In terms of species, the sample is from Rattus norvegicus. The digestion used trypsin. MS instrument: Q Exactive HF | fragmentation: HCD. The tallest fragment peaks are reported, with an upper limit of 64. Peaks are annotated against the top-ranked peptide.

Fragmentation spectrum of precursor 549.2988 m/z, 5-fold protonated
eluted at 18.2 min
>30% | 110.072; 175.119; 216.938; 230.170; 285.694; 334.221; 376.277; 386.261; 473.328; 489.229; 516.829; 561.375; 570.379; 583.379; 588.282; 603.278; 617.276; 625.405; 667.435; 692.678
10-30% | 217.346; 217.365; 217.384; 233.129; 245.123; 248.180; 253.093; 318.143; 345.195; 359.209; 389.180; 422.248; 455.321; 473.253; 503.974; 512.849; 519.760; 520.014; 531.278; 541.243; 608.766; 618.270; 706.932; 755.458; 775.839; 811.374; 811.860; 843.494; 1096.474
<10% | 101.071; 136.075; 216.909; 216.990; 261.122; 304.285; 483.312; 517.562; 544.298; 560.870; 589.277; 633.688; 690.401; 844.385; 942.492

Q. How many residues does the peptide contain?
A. It has 18 residues.

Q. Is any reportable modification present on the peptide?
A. Yes, specifically a TMT 6/10/11-plex tag on the N-terminus, a TMT 6/10/11-plex tag on K14 and a TMT 6/10/11-plex tag on K18.

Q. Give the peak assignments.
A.
mz,ion
376.277,y1+ +K[TMT6plex]
473.328,y2+ +P
570.379,y3+ +P
285.694,y3++
667.435,y4+ +P
334.221,y4++
512.849,y5++ +K[TMT6plex]
561.375,y6++ +P
625.405,y8++ +GA
706.932,y9++ +Y
755.458,y10++ +P
503.974,y10+++
633.688,y13+++ +HDH
345.195,b1+ +[TMT6plex]-D
473.253,b2+ +Q
588.282,b3+ +D
844.385,b5+ +QQ
1096.474,b7+ +HD
617.276,b8++ +H
775.839,b11++ +PYG
517.562,b11+++
811.374,b12++ +A
541.243,b12+++
692.678,b14+++ +PK[TMT6plex]
608.766,b8-NH3++
233.129,int. PY-CO
253.093,int. HD
261.122,int. PY
318.143,int. PYG
389.180,int. PYGA
583.379,int. GAPK[TMT6plex]
843.494,int. PYGAPK[TMT6plex]
101.071,immonium Q
110.072,immonium H
136.075,immonium Y
230.170,cleaved tag

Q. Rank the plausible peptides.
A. [TMT6plex]-DQDQQHDHPYGAPK[TMT6plex]PPPK[TMT6plex]
Match confidence: secure, 99%